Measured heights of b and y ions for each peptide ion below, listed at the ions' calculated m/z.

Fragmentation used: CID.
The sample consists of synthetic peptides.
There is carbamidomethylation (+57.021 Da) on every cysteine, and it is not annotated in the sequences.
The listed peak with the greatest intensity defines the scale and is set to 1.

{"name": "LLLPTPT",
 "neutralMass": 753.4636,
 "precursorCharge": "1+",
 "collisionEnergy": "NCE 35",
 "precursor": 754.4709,
 "mz": [217.118,227.175,318.166,340.259,415.219,437.312,528.303,538.360,635.413,641.387],
 "rel": [0.160,0.020,0.010,0.050,1.000,0.010,0.140,0.210,0.020,0.020],
 "assignment": ["y2","b2","y3","b3","y4","b4","y5","b5","b6","y6"]}

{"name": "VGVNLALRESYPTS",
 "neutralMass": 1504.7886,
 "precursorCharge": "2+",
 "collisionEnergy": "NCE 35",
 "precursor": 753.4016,
 "mz": [304.150,467.214,483.293,554.246,601.830,650.356,667.414,683.288,700.880,823.515,839.389,952.473,1023.511,1039.589,1136.595,1202.653,1250.638],
 "rel": [0.330,0.120,0.010,0.020,0.020,0.060,0.020,0.040,0.090,0.050,0.080,0.110,0.070,0.220,0.010,1.000,0.010],
 "assignment": ["y3","y4","b5","y5","b11²⁺","b12²⁺","b7","y6","b13²⁺","b8","y7","y8","y9","b10","y10","b11","y11"]}

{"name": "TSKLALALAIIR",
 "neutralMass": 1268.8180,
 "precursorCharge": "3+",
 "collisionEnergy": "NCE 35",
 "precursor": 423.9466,
 "mz": [175.119,189.087,201.147,215.637,236.666,288.203,293.208,307.697,317.182,328.726,343.216,385.268,399.758,401.287,430.266,435.276,472.324,477.329,491.818,501.303,541.376,548.360,584.892,585.408,614.387,656.445,685.424,798.508,869.545],
 "rel": [0.040,0.020,0.030,0.010,0.100,0.330,0.420,0.050,0.110,0.200,0.220,0.030,0.870,0.900,0.020,0.450,1.000,0.030,0.220,0.050,0.050,0.060,0.020,0.270,0.130,0.050,0.440,0.090,0.060],
 "assignment": ["y1","b2","y3²⁺","b4²⁺","y4²⁺","y2","y5²⁺","b6²⁺","b3","y6²⁺","b7²⁺","y7²⁺","b8²⁺","y3","b4","b9²⁺","y4","y9²⁺","b10²⁺","b5","y10²⁺","b11²⁺","y11²⁺","y5","b6","y6","b7","b8","b9"]}

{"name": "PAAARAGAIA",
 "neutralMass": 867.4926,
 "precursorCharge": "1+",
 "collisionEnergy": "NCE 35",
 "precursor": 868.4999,
 "mz": [311.171,467.272,538.310,558.336,595.331,629.373,666.368,700.410,771.447,779.452],
 "rel": [0.100,0.390,0.090,0.080,0.080,0.090,0.440,0.130,0.080,1.000],
 "assignment": ["b4","b5","b6","y6","b7","y7","b8","y8","y9","b9"]}

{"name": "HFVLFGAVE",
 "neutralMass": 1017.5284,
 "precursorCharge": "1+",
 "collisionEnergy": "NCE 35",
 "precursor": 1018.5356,
 "mz": [375.187,384.203,497.287,635.340,644.355,701.377,734.408,772.414,871.482,881.477],
 "rel": [0.010,0.020,0.060,0.070,0.160,0.090,0.060,0.470,1.000,0.020],
 "assignment": ["y4","b3","b4","y6","b5","b6","y7","b7","b8","y8"]}

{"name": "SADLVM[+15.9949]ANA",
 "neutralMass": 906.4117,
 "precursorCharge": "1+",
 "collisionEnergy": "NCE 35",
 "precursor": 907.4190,
 "mz": [387.187,422.170,486.256,521.239,633.291,634.323,704.328,749.350,818.371],
 "rel": [0.042,0.437,0.141,0.155,0.437,0.070,1.000,0.183,0.859],
 "assignment": ["b4","y4","b5","y5","b6","y6","b7","y7","b8"]}

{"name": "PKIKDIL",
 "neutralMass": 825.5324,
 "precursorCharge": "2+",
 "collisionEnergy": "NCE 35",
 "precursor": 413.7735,
 "mz": [132.102,226.155,245.186,291.684,339.239,348.226,360.213,365.247,467.334,488.308,582.361,601.392,695.445,729.487],
 "rel": [0.110,0.270,0.140,0.050,0.200,1.000,0.020,0.090,0.110,0.130,0.180,0.750,0.410,0.150],
 "assignment": ["y1","b2","y2","b5²⁺","b3","b6²⁺","y3","y6²⁺","b4","y4","b5","y5","b6","y6"]}